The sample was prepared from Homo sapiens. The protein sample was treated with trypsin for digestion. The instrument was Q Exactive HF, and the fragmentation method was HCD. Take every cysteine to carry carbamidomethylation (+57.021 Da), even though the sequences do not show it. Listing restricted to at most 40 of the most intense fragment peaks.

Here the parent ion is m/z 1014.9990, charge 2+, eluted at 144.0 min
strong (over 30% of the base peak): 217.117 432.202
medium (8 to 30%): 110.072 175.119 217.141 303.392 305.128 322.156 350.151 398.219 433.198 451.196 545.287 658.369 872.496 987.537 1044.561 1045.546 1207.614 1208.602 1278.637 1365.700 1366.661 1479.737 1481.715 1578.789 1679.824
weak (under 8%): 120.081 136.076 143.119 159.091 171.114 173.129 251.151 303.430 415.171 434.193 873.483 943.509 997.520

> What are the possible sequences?
WYTVNSAYGDTIIIPCR
Match probability: 99%

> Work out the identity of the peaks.
432.202: y3
1207.614: y10
1044.561: y9
545.287: y4
1479.737: y13
322.156: a2
1365.700: y12
658.369: y5
350.151: b2
451.196: b3
1278.637: y11
872.496: y7
987.537: y8
175.119: y1
1679.824: y15
1578.789: y14
159.091: imm W
415.171: y3-NH3
136.076: imm Y

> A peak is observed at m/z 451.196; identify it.
Assignment for m/z 451.196: b3, i.e. the first 3 residues (WYT), charge 1+.

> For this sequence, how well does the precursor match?
The theoretical m/z is 1014.9960, which gives an error of +2.9 ppm.